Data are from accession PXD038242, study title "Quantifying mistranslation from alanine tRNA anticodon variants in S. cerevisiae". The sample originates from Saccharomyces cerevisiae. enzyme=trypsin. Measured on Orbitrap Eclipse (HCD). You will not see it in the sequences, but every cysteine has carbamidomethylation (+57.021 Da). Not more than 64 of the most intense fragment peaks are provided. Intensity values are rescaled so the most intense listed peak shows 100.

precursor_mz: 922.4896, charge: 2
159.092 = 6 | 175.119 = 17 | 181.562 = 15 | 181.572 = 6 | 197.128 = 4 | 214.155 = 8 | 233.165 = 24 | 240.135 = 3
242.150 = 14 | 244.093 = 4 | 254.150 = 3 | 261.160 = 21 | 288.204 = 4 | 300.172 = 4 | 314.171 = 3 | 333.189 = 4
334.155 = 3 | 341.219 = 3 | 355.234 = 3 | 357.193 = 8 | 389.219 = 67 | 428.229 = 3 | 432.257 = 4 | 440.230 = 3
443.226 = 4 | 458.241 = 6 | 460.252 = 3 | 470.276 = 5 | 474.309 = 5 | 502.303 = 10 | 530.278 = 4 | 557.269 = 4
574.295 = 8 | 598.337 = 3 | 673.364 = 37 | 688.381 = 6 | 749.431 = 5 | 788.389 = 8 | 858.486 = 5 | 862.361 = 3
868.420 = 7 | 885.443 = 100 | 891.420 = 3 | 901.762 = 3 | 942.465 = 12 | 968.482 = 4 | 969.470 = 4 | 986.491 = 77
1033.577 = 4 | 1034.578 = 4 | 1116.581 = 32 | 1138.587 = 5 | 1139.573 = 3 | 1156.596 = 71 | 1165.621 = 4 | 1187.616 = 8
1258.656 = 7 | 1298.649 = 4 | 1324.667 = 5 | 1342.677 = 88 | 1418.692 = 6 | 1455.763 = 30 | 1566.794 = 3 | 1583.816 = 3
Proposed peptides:
1. FLQIWK[Acetyl]TPDVNK[Acetyl]DR - strong
Molecular formula: C85H130N22O24; Calculated monoisotopic mass: 1842.9628 Da; Error: +1.0 ppm; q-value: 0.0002; Protein: Periodic tryptophan protein 2 (PWP2, P25635); Organism: Saccharomyces cerevisiae; Observed mass: 1842.965 Da; Order not shown by the fragments: F1-L2, K12-D13
Interpreted peaks:
  175.119 y1 +R
  460.252 y3 +K[Acetyl]D
  574.295 y4 +N
  673.364 y5 +V
  788.389 y6 +D
  885.443 y7 +P
  443.226 y7²⁺
  986.491 y8 +T
  1156.596 y9 +K[Acetyl]
  1342.677 y10 +W
  1455.763 y11 +I
  1583.816 y12 +Q
  261.160 b2 +FL
  389.219 b3 +Q
  502.303 b4 +I
  688.381 b5 +W
  858.486 b6 +K[Acetyl]
  557.269 y4-NH3
  868.420 y7-NH3
  968.482 y8-H2O
  969.470 y8-NH3
  1138.587 y9-H2O
  1139.573 y9-NH3
  1324.667 y10-H2O
  1566.794 y12-NH3
  233.165 a2
  474.309 a4
  214.155 internal-LQ-CO
  242.150 internal-LQ
  300.172 internal-IW
  355.234 internal-LQI
  357.193 internal-WK[Acetyl]
  428.229 internal-QIW
  440.230 internal-WK[Acetyl]T-H2O
  458.241 internal-WK[Acetyl]T
  470.276 internal-IWK[Acetyl]
  598.337 internal-QIWK[Acetyl]
  159.092 immonium W